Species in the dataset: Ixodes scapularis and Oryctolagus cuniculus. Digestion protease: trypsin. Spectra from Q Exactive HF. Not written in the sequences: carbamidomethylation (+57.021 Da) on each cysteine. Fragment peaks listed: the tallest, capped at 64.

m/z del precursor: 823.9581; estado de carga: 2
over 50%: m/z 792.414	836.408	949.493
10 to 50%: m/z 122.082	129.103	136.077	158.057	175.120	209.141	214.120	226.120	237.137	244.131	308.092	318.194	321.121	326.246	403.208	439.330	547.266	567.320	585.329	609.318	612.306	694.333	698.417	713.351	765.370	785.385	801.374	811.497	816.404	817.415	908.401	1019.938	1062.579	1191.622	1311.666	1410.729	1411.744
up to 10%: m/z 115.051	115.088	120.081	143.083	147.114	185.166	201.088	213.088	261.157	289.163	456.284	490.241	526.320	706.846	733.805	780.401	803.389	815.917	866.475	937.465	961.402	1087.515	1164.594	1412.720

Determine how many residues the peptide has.
15 residues long.

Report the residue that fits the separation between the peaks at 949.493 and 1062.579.
Peak-to-peak difference 113.086; matches leucine or isoleucine (L/I), residue mass 113.084.

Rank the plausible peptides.
1) LVDKELIAAGFSNNR	90%

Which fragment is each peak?
836.408 y8; 949.493 y9; 694.333 y6; 765.370 y7; 1062.579 y10; 1191.622 y11; 585.329 b5; 175.120 y1; 403.208 y3; 698.417 b6; 244.131 internal DK; 567.320 b5-H2O; 811.497 b7; 490.241 y4; 289.163 y2; 120.081 Imm-F; 185.166 a2; 143.083 internal AA; 456.284 b4; 115.088 internal AA-CO

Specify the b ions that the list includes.
b4, b5, b6 and b7.

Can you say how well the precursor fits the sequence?
The deviation from the calculated m/z of 823.9467 is +13.9 ppm.

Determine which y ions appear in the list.
y1, y2, y3, y4, y6, y7, y8, y9, y10 and y11.

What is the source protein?
Putative apolipophorin (A0A4D5RJ09, Ixodes scapularis), residues 418 to 432; it is shared, with other genes numbering 1.